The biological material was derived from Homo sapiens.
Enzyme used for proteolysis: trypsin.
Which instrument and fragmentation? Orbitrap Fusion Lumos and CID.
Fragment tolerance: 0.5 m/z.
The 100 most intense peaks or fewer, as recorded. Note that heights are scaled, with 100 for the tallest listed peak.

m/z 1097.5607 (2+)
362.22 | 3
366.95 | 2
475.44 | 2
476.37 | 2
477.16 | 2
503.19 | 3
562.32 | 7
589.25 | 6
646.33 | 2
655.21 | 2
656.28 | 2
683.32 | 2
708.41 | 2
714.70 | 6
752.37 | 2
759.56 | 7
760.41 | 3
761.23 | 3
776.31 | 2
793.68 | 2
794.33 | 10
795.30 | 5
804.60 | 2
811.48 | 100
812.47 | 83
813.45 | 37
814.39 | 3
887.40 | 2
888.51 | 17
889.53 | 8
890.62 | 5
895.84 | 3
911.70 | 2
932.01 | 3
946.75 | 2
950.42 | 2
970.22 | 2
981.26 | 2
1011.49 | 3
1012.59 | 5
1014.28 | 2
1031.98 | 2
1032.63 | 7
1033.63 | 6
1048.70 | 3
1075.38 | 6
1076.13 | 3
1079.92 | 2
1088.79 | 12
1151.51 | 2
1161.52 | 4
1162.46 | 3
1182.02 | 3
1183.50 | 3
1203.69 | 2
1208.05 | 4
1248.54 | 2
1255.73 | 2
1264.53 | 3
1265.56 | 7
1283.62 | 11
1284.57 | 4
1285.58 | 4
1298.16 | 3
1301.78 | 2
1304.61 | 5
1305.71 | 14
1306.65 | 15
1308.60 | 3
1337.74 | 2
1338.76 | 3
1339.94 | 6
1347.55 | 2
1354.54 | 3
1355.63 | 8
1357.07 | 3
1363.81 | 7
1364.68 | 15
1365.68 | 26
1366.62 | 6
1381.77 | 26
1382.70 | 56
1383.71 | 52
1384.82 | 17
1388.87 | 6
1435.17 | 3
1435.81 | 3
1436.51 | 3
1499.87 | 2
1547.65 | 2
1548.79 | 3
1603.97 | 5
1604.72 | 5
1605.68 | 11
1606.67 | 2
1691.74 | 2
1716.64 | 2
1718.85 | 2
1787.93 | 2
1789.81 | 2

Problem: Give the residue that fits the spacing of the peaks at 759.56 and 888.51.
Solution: The gap equals 128.95 and corresponds to glutamate (E), which has a residue mass of 129.04.

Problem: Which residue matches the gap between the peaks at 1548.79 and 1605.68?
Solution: They sit 56.89 apart, and that matches glycine (G) (residue mass 57.02).

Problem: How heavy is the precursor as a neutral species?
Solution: M = (m/z − 1.00728) × 2 = 2193.107 Da.

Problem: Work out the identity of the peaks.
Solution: 362.22 b1, 476.37 b2, 503.19 y5, 589.25 b3, 759.56 b5, 760.41 b5 isotope, 794.33 y16-18^2+ or y8-17, 811.48 y8, 888.51 b6, 889.53 b6 isotope, 1032.63 b8, 1033.63 b8 isotope, 1088.79 parent-18^2+, 1183.50 b9, 1306.65 y13, 1365.68 b11-18, 1435.81 y14, 1548.79 y15, 1605.68 y16, 1606.67 y16 isotope, 1718.85 y17

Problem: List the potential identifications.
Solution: (+304.21)-GNLGLEGSC(+47.98)TVPPNVATGR
Probability: 0.90

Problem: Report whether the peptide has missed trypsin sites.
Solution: No missed sites.

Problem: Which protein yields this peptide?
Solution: ALK tyrosine kinase receptor (ALK, Q9UM73), residues 1531 to 1549.

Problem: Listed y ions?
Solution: y5, y8, y13, y14, y15, y16 and y17.

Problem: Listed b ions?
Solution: b1, b2, b3, b5, b6, b8 and b9.